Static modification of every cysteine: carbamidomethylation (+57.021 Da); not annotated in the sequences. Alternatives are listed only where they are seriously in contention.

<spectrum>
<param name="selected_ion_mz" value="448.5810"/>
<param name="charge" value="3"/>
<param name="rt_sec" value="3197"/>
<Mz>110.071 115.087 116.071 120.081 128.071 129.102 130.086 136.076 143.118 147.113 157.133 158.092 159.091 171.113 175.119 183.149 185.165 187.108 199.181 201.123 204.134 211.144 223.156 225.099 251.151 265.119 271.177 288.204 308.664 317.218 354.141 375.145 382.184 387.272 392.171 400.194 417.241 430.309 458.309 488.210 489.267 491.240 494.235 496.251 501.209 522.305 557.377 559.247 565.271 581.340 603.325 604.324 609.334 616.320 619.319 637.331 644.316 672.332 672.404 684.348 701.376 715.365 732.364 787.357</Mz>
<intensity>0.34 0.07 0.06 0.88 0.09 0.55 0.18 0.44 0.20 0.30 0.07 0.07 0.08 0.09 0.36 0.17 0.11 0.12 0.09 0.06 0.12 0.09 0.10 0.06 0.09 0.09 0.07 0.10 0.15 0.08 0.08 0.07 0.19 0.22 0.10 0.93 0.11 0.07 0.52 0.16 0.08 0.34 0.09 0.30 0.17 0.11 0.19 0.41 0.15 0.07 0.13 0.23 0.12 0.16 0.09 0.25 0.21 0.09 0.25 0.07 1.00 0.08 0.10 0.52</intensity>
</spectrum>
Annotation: 175.119 = y1 +R, 288.204 = y2 +I, 387.272 = y3 +V, 458.309 = y4 +A, 557.377 = y5 +V, 672.404 = y6 +D, 488.210 = b4, 559.247 = b5 +A, 672.332 = b6 +L, 787.357 = b7 +D, 158.092 = y1-NH3, 271.177 = y2-NH3
Peptide: SRDEALDVAVIR
Match confidence: very high, 99%
Competing matches: -
Monoisotopic mass: 1342.7205 Da | Bond coverage: 8 of 11 | Residues the ladder does not order: S1-E4

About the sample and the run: The peptides come from proteins digested with trypsin. Spectra were acquired by HCD fragmentation; the instrument was Orbitrap Exploris 480.